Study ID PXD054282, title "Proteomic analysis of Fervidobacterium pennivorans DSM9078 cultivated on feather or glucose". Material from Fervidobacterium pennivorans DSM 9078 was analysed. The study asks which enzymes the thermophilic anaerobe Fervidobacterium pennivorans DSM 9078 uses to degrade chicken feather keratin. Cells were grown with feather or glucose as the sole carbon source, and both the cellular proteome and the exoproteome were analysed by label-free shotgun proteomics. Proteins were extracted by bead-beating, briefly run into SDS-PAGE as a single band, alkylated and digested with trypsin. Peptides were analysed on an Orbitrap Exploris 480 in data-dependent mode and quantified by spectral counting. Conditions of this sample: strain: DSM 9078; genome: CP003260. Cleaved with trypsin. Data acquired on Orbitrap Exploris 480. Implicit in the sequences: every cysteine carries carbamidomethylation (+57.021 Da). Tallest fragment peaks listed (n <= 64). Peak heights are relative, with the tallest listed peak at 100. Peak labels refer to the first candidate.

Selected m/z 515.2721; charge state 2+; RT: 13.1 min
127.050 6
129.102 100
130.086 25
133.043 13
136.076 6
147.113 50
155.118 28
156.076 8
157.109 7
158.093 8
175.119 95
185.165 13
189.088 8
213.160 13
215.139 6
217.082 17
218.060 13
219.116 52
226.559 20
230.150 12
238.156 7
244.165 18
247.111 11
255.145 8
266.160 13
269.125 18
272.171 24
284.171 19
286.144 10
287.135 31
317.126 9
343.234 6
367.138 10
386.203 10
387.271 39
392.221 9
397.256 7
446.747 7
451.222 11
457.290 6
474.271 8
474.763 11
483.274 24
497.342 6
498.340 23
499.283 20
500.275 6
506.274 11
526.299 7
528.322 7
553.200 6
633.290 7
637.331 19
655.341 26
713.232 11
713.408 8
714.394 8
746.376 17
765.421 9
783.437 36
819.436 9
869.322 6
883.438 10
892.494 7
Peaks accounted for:
147.113: y1 +K
284.171: y2 +H
397.256: y3 +L
526.299: y4 +E
655.341: y5 +E
783.437: y6 +K
392.221: y6++
247.111: b2 +M[+15.9949]V
633.290: b5 +KEE
746.376: b6 +L
883.438: b7 +H
129.102: y1-H2O
130.086: y1-NH3
266.160: y2-H2O
637.331: y5-H2O
765.421: y6-H2O
819.436: b7-CH4SO
219.116: a2
483.274: precursor-CH4SO++
500.275: internal KEEL
First choice: M[+15.9949]VKEELHK
Chance of being right: 0.99
Other candidates: none found
Modified residues: oxidation on M1; Monoisotopic mass: 1028.5325 Da; Error: -2.7 ppm; Intensity explained: 42%; Backbone bonds with an ion: 6 of 7; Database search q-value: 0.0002